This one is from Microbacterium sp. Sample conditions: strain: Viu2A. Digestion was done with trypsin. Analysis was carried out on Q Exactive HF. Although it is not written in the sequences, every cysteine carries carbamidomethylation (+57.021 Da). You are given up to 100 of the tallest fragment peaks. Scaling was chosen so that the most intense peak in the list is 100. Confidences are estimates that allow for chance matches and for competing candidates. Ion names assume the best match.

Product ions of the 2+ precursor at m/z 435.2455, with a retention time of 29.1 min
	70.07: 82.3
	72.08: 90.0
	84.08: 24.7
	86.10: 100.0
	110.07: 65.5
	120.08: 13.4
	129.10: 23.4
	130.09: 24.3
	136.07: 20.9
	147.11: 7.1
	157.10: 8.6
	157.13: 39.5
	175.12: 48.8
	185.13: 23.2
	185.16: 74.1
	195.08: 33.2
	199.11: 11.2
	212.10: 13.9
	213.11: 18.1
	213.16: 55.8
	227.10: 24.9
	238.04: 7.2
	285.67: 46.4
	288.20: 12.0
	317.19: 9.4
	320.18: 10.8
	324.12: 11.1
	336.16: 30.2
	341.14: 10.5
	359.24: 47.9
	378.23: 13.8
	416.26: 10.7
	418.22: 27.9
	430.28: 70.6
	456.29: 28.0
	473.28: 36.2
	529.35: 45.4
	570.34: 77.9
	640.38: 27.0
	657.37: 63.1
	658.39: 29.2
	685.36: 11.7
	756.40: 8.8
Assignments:
  175.12 y1
  288.20 y2
  359.24 y3
  456.29 y4
  570.34 y5
  285.67 y5++
  685.36 y6
  756.40 y7
  185.13 b2
  157.13 a2
  70.07 immonium P
  86.10 immonium L/I
Suggested sequence: LADNPALR [98%]
PTMs: none
Calculated mass: 868.4767 Da
Precursor error: -0.3 ppm
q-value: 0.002
Precursor neutral mass: 868.476 Da
Stretches of unproven order: none